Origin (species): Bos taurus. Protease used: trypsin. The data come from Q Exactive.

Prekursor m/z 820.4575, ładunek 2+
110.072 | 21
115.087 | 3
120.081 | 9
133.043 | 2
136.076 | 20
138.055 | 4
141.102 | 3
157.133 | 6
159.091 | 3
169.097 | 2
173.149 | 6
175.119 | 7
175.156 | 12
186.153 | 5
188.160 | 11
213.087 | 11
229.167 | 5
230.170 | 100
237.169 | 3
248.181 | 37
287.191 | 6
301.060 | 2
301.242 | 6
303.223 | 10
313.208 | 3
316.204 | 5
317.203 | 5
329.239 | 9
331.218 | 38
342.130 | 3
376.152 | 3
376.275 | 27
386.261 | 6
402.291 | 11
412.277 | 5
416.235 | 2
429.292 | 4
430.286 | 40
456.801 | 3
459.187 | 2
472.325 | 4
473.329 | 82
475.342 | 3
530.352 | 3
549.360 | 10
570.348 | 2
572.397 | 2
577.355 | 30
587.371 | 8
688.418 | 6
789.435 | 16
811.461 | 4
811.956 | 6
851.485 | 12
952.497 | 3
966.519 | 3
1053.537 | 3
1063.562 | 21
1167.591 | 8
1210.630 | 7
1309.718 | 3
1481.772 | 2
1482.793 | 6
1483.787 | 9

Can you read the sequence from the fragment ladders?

Precursor record: m/z 820.4575 | charge 2+ | neutral mass 1638.900 Da.

The y ions, taken from the C-terminus, build up from water plus a proton (19.018):
y1 376.275: +357.257 = K(+229.16)
y2 473.329: +97.054 = P
y3 587.371: +114.042 = N
y4 688.418: +101.047 = T
y5 851.485: +163.067 = Y
y7 1063.562: +212.077 = possibly D + P
y8 1210.630: +147.068 = F
Final y -> MH+: 429.28 = possibly L/I + S, or T + V, after taking off the terminal +229.16

Take a proton (1.007) as the start and read the b series from the N-terminus:
b1 331.218: +330.211 = T with the terminal +229.16
b2 430.286: +99.068 = V
b3 577.355: +147.069 = F
b5 789.435: +212.080 = possibly D + P
b6 952.497: +163.062 = Y
b7 1053.537: +101.040 = T
b8 1167.591: +114.054 = N
The last b ion falls 454.31 short of MH+ minus water, which corresponds to possibly K(+229.16) + P

What the steps support is (tmt)-TVF[212.080]YTNPK(tmt); they leave the rest open.

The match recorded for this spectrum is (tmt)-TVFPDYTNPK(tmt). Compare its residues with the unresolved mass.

The gap of 212.080 is PD, calculated 212.080.
Whole peptide: calculated 1638.902 Da, measured 1638.900.

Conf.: 0.99
Ion assignments:
- 376.275: y1+ +K(tmt)
- 473.329: y2+ +P
- 587.371: y3+ +N
- 688.418: y4+ +T
- 851.485: y5+ +Y
- 1063.562: y7+ +PD
- 1210.630: y8+ +F
- 331.218: b1+ +(tmt)-T
- 430.286: b2+ +V
- 577.355: b3+ +F
- 789.435: b5+ +PD
- 952.497: b6+ +Y
- 1053.537: b7+ +T
- 1167.591: b8+ +N
- 570.348: y3-NH3+
- 412.277: b2-H2O+
- 303.223: a1+
- 402.291: a2+
- 549.360: a3+
- 811.461: precursor-H2O++
- 213.087: internal PD
- 376.152: internal PDY
- 120.081: F immonium
- 136.076: Y immonium
- 230.170: intact tag
- 811.956: precursor-H2O++ isotope